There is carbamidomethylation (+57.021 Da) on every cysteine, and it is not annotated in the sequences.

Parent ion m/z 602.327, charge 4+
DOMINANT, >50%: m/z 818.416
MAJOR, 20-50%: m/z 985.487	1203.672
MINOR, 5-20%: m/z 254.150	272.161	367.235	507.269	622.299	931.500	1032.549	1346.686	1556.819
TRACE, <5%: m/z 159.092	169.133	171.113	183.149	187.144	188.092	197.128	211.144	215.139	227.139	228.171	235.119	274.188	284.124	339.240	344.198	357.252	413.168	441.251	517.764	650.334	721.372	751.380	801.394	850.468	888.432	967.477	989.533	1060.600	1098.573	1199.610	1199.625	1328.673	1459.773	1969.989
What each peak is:
211.144 → b(2)-NH3
228.171 → b(2)
284.124 → int(PGE)
339.240 → int(KPL)
413.168 → int(PGEE)
650.334 → y(5)
751.380 → y(6)
850.468 → b(8)
888.432 → y(7)
967.477 → y(8)-H2O
985.487 → y(8)
1060.600 → b(10)
1098.573 → y(9)
1199.610 → y(10)
1328.673 → y(11)-H2O
1346.686 → y(11)
1459.773 → y(12)
1556.819 → y(13)
Matches:
1. VKPLPGEEPLFTIPHTQEAFR | 0.99
Molecular formula: C112H172N28O31
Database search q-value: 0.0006
Protein: Tyrosine-protein kinase BAZ1B (Baz1b, Q9Z277)
Species: Mus musculus
Measured neutral mass: 2405.279 Da
Peptide ends: one end was not made by the enzyme
Stretches of unproven order: V1-K2, P3-E8, Q17-R21

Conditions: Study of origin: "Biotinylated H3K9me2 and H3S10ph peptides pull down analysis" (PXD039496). Species of origin: Mus musculus. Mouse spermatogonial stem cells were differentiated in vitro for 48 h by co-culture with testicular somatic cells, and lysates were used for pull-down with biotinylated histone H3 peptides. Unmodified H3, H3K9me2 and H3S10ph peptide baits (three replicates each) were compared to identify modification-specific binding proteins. Recorded for this sample: strain: EGFP-SSC cell line; material: spermatogonial stem cell lysate; treatment: H3S10ph peptide bait; time: 48 h differentiation co-culture; extract: biotin-streptavidin peptide pull-down, on-bead digest. Protein digestion was performed with trypsin. Acquisition instrument: Orbitrap Fusion Lumos. Charge deconvolution was applied to those fragments whose charge was readable.